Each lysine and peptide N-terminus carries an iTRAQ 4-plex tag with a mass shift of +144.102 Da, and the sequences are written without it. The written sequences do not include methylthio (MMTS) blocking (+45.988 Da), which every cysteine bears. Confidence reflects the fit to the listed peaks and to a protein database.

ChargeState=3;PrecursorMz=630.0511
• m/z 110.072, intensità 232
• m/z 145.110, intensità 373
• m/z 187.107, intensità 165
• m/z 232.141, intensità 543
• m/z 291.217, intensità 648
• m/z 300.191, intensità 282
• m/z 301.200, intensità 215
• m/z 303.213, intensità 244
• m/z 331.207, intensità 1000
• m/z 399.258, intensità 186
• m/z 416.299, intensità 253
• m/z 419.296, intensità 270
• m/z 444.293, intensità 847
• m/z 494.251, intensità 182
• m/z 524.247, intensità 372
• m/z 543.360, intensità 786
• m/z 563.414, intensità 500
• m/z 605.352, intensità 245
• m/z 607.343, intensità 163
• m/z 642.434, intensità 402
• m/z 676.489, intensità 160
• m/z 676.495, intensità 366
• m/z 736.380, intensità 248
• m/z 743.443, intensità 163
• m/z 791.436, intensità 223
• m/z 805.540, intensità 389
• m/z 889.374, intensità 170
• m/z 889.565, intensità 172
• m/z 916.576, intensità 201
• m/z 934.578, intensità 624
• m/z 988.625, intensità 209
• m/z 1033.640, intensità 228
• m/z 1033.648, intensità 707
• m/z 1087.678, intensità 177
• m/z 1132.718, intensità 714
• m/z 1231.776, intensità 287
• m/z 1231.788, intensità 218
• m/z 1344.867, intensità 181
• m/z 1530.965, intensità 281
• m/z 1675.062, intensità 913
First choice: RASGKLWISRPGK
Match confidence: 0.90
Mods: only the fixed ones
Molecular formula: C77[13C]9H146N25[15N]3O19
Precursor mass error: -11.5 ppm
Share of listed intensity explained: 17%
Bond coverage: 3 of 12
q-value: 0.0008
Protein match: Outer-membrane lipoprotein carrier protein (lolA, A0A179BNL0)
Location: 78-90
Organism: Acidithiobacillus ferrooxidans
Neutral mass: 1887.131 Da
Residues whose order the peaks leave open: R1-W7, I8-S9, R10-G12
Peak assignments:
• m/z 110.072, intensità 232 (none)
• m/z 145.110, intensità 373 (tag ion)
• m/z 187.107, intensità 165 (none)
• m/z 232.141, intensità 543 (none)
• m/z 291.217, intensità 648 (y(1)+)
• m/z 300.191, intensità 282 (none)
• m/z 301.200, intensità 215 (y(4)++)
• m/z 303.213, intensità 244 (none)
• m/z 331.207, intensità 1000 (y(2)-NH3+)
• m/z 399.258, intensità 186 (none)
• m/z 416.299, intensità 253 (none)
• m/z 419.296, intensità 270 (none)
• m/z 444.293, intensità 847 (none)
• m/z 494.251, intensità 182 (none)
• m/z 524.247, intensità 372 (none)
• m/z 543.360, intensità 786 (none)
• m/z 563.414, intensità 500 (none)
• m/z 605.352, intensità 245 (none)
• m/z 607.343, intensità 163 (none)
• m/z 642.434, intensità 402 (none)
• m/z 676.489, intensità 160 (none)
• m/z 676.495, intensità 366 (none)
• m/z 736.380, intensità 248 (none)
• m/z 743.443, intensità 163 (none)
• m/z 791.436, intensità 223 (none)
• m/z 805.540, intensità 389 (none)
• m/z 889.374, intensità 170 (none)
• m/z 889.565, intensità 172 (none)
• m/z 916.576, intensità 201 (none)
• m/z 934.578, intensità 624 (none)
• m/z 988.625, intensità 209 (none)
• m/z 1033.640, intensità 228 (none)
• m/z 1033.648, intensità 707 (none)
• m/z 1087.678, intensità 177 (b(7)+)
• m/z 1132.718, intensità 714 (none)
• m/z 1231.776, intensità 287 (none)
• m/z 1231.788, intensità 218 (none)
• m/z 1344.867, intensità 181 (none)
• m/z 1530.965, intensità 281 (none)
• m/z 1675.062, intensità 913 (none)

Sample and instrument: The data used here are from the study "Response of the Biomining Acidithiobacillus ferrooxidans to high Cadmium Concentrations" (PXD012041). The sample material stems from Acidithiobacillus ferrooxidans ATCC 53993. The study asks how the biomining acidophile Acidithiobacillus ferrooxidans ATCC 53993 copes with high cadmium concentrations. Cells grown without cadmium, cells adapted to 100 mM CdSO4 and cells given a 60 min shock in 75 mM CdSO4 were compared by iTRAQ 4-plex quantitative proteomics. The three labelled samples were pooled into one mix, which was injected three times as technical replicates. Recorded for this sample: strain: ATCC 53993; material: cells; itraq mix: control (114), adapted to 100 mM CdSO4 (115), 60 min shock in 75 mM CdSO4 (116). Proteins were cut into peptides with trypsin. Instrument = TripleTOF 5600.